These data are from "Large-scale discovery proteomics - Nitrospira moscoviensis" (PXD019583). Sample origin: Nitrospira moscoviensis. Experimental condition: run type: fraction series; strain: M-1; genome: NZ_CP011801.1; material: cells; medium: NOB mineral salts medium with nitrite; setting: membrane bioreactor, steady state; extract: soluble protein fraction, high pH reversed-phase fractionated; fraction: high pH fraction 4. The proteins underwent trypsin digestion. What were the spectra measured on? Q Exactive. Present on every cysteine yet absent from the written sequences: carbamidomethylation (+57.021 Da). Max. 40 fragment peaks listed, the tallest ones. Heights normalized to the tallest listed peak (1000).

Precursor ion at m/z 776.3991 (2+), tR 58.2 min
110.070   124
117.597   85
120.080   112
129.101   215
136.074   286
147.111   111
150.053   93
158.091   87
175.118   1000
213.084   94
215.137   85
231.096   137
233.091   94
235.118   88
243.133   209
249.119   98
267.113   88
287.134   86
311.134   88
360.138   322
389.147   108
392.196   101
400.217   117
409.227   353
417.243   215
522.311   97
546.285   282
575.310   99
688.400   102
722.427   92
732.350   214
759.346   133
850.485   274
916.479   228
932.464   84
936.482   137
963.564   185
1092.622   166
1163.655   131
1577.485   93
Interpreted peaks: 175.118 [y1 +R], 409.227 [y3 +PH], 522.311 [y4 +L], 722.427 [y6 +SL], 850.485 [y7 +Q], 963.564 [y8 +I], 1092.622 [y9 +E], 1163.655 [y10 +A], 389.147 [b3 +MEQ], 158.091 [y1-NH3], 233.091 [a2], 215.137 [internal-EI-CO], 235.118 [internal-PH], 243.133 [internal-EI], 110.070 [imm. H]
Sequence: MEQAEIQSLLPHR [near certain]
Modifications: none; Elemental formula: C66H110N20O21S; Mass error: -2.5 ppm; Explained intensity: 46%; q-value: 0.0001; Protein match: 3-hydroxyacyl-[acyl-carrier-protein] dehydratase FabZ (fabZ, A0A0K2GGH0); Measured neutral mass: 1550.784 Da; Residues whose order the peaks leave open: M1-Q3, S8-L9, P11-H12